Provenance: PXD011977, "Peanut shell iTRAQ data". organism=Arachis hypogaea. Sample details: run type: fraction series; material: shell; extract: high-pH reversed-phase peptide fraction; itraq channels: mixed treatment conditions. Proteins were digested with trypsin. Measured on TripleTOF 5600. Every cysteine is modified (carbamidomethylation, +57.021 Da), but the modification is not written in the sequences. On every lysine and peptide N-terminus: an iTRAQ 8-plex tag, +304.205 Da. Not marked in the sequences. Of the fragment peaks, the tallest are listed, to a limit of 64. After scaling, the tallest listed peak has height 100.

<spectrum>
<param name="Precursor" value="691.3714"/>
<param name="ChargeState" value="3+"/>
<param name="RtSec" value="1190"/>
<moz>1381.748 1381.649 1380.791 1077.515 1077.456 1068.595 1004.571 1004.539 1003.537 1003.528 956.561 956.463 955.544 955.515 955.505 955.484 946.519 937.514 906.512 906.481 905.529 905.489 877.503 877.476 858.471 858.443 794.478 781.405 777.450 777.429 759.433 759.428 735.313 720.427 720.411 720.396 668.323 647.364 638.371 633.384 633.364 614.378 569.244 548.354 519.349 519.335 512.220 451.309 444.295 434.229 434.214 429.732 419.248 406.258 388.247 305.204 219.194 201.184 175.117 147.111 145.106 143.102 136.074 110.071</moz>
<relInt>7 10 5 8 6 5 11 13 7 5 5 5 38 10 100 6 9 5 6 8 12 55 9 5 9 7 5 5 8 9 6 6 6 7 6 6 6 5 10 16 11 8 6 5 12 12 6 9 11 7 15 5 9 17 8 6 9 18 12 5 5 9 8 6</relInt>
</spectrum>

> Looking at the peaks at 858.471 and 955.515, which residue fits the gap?
The gap comes to 97.044. The residue that fits is proline (P), residue mass 97.053.

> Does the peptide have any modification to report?
No.

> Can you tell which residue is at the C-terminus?
Arginine, i.e. R.

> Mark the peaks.
175.117 is y1 | 444.295 is y4 | 638.371 is y6 | 858.471 is y8 | 429.732 is y8 2+ | 955.515 is y9 | 1068.595 is y10 | 720.396 is y14 2+ | 777.429 is y15 2+ | 406.258 is b1 | 519.349 is b2 | 633.384 is b3 | 720.427 is b4 | 777.450 is b5 | 905.489 is b6 | 1004.571 is b7 | 759.428 is b5-H2O | 877.503 is a6 | 512.220 is int(PGYGH) | 569.244 is int(PGYGHG) | 110.071 is H immonium | 136.074 is Y immonium | 906.481 is b6 isotope

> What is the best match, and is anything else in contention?
1) TLNSGQVIPGYGHGVLR	0.99